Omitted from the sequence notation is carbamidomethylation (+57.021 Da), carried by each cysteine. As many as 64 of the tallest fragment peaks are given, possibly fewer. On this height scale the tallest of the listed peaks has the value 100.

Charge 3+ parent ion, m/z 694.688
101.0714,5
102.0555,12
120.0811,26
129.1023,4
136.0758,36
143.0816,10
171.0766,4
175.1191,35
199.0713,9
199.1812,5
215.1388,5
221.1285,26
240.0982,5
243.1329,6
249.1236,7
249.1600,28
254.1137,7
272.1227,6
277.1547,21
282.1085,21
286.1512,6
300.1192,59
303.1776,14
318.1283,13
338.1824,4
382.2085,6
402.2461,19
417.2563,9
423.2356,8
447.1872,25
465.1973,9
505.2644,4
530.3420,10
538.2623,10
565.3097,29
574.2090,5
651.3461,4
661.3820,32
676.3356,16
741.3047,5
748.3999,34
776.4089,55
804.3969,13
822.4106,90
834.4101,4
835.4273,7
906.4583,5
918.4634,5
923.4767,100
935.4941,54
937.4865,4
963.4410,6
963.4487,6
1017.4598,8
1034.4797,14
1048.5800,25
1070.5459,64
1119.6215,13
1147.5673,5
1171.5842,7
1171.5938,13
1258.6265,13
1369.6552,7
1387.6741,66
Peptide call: YLIDTNNEALIEQYVQR
Probability correct: 99%
PTMs: none
Share of listed intensity explained: 39%
Backbone bonds with an ion: 10 of 16
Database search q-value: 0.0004
Species: Trypanosoma brucei
Observed mass: 2081.042 Da
Order not shown by the fragments: Y1-L2, I3-D4, T5-E8, E12-Q13
Assigned peaks: y6 at 822.4106; y7 at 935.4941; immonium Y at 136.0758; y1 at 175.1191; y4 at 565.3097; a2 at 249.1600; y8 at 1048.5800; b2 at 277.1547; y3 at 402.2461; y5-NH3 at 676.3356; b9 at 1034.4797; y2 at 303.1776; y6-H2O at 804.3969; y9 at 1119.6215; immonium E at 102.0555; b9-NH3 at 1017.4598; b8 at 963.4410; y2-NH3 at 286.1512; immonium Q at 101.0714; b10 at 1147.5673; y7-NH3 at 918.4634; b4 at 505.2644

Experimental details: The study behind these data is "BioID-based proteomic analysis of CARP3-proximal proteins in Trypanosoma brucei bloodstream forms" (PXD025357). The material is from Trypanosoma brucei. The sample: material: cells; time: bloodstream form. Enzymatic digestion was performed using trypsin. For these measurements the instrument was Q Exactive. Fragments with a clear isotope pattern were recalculated as singly charged ions.